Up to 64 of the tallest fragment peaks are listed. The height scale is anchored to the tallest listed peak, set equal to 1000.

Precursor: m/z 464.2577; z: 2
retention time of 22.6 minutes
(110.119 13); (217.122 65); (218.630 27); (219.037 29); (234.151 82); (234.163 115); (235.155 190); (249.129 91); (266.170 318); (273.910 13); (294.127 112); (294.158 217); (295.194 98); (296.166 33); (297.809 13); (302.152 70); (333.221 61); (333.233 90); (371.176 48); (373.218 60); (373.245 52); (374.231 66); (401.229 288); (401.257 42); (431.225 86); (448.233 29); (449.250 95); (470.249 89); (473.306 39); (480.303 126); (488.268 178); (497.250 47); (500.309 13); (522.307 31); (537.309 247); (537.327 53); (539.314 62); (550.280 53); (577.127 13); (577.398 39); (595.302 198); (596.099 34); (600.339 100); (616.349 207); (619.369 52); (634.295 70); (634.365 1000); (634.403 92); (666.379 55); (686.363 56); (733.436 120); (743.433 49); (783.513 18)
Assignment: [+57.0215]-HVPGFVSK
Chance of being right: 65%
Close rivals: H[+57.0215]VPGFVSK (prob. 25%)
Localization is not certain.
Taxon: Arabidopsis thaliana; Observed mass: 926.501 Da
Matched peaks under the best match: 234.15 -> y2, 333.22 -> y3, 537.31 -> y5, 634.37 -> y6, 733.44 -> y7, 294.16 -> b2, 448.23 -> b4, 595.30 -> b5, 217.12 -> y2-NH3, 616.35 -> y6-H2O, 302.15 -> PGF internal

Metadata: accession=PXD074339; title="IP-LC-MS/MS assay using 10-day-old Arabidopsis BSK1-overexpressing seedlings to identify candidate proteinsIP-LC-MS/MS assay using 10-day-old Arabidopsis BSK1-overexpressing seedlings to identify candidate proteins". The sample derives from Arabidopsis thaliana. Conditions of this sample: material: seedlings; time: 10 days; extract: anti-GFP immunoprecipitation. Digested with trypsin. Recorded with CID fragmentation (instrument: timsTOF Pro).